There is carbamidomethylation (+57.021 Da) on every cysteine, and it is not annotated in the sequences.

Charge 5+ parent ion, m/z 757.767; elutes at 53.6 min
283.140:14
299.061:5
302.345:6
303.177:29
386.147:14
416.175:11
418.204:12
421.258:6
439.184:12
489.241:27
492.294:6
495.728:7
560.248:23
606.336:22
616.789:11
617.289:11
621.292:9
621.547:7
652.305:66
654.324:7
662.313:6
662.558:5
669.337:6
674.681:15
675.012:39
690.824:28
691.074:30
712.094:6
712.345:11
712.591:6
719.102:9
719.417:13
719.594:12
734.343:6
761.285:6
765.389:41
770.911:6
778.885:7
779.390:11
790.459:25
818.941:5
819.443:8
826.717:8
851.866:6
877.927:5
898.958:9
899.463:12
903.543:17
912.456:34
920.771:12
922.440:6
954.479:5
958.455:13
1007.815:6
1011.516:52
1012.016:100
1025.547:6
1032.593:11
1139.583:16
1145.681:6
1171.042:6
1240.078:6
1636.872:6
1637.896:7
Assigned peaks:
303.18: y3
418.20: y4
489.24: y5
652.31: y6
765.39: y7
912.46: y8
1025.55: y9
1139.58: y10
416.18: b3
761.29: b6
851.87: b14²⁺
1171.04: b20²⁺
826.72: b21³⁺
958.46: b25³⁺
283.14: int PAN
Top candidate: FMHSEEKPDTELEEFAHLGIHPANIFLYADGAR 90%
Calculated mass: 3783.7991 Da; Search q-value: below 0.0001; Precursor neutral mass: 3783.799 Da; Order not fixed by the main ion series: F1-H3, S4-E6, K7-E14, F15-I20, P22-A23, G31-R33
Probably co-isolated: TFPQCPHEQLELAINAVFR, 3+, precursor 757.38. Ions: y3 421.26, y4 492.29, y5 606.34, y6 719.42, y7 790.46, y8 903.54, y14 1636.87

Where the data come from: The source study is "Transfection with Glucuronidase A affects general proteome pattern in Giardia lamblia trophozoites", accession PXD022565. Sample: Giardia duodenalis assemblage B. The sample: strain: WBC6; material: trophozoites; genotype: wild type (untransfected); medium: modified TYI-S-33. Proteins were cut into peptides with trypsin. MS2 spectra: HCD, acquired on Q Exactive HF.